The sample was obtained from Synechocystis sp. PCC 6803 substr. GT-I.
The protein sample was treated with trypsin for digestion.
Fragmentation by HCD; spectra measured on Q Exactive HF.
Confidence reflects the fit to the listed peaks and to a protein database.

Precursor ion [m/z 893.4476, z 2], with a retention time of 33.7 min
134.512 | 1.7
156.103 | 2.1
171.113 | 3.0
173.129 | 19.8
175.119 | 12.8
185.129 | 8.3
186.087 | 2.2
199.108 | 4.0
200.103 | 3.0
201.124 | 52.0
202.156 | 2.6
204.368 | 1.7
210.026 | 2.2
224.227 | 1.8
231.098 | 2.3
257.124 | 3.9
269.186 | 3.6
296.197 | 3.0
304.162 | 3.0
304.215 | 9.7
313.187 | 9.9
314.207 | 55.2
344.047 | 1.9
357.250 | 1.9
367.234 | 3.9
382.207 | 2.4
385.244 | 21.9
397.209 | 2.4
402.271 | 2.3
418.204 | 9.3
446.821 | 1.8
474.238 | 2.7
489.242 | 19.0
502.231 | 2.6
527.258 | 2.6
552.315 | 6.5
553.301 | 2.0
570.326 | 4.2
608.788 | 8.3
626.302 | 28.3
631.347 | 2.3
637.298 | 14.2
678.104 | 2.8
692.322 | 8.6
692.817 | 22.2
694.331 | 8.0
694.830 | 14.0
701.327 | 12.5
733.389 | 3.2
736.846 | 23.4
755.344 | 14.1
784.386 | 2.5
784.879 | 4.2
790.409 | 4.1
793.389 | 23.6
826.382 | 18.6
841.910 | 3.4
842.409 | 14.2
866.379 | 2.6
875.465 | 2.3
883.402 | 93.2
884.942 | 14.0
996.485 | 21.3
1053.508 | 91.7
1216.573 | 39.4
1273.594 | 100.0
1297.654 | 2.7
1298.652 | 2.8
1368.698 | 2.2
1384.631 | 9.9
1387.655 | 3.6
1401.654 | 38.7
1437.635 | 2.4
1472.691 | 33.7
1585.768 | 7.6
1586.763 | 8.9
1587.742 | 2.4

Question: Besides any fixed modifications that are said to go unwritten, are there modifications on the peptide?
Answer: No, nothing to report.

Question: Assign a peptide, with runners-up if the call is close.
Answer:
- SLLAQGYGIGAEHANER	firm, 99%

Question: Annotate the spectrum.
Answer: internal GI = 171.113, a2 = 173.129, y1 = 175.119, internal LA = 185.129, internal QG = 186.087, internal AQ = 200.103, b2 = 201.124, internal AQG = 257.124, b3-H2O = 296.197, y2 = 304.162, internal LAQ = 313.187, b3 = 314.207, a4 = 357.250, b4-H2O = 367.234, b4 = 385.244, y3 = 418.204, y4 = 489.242, y10(2+) = 527.258, b6-H2O = 552.315, b6-NH3 = 553.301, b6 = 570.326, y11(2+) = 608.788, y5 = 626.302, y12(2+) = 637.298, y13-H2O(2+) = 692.322, y13-NH3(2+) = 692.817, y13(2+) = 701.327, b7 = 733.389, y14(2+) = 736.846, y6 = 755.344, y15-H2O(2+) = 784.386, y15-NH3(2+) = 784.879, b8 = 790.409, y15(2+) = 793.389, y7 = 826.382, y8-NH3 = 866.379, y8 = 883.402, parent-NH3(2+) = 884.942, y9 = 996.485, y10 = 1053.508, y11 = 1216.573, y12 = 1273.594, b13 = 1297.654, b13+i = 1298.652, b14 = 1368.698, y13-NH3 = 1384.631, y13 = 1401.654, y14 = 1472.691, y15 = 1585.768, y15+i = 1586.763

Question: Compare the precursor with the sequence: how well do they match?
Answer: Error 0.0 ppm vs. calculated m/z 893.4476.

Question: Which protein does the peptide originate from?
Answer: Carboxysome assembly protein CcmM (ccmM, P72758), residues 253 to 269.

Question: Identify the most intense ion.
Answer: At m/z 1273.594: y12, corresponding to the last 12 residues (GYGIGAEHANER), charge 1+.

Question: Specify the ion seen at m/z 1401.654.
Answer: The signal at m/z 1401.654 is annotated y13: the last 13 residues (QGYGIGAEHANER), charge 1+.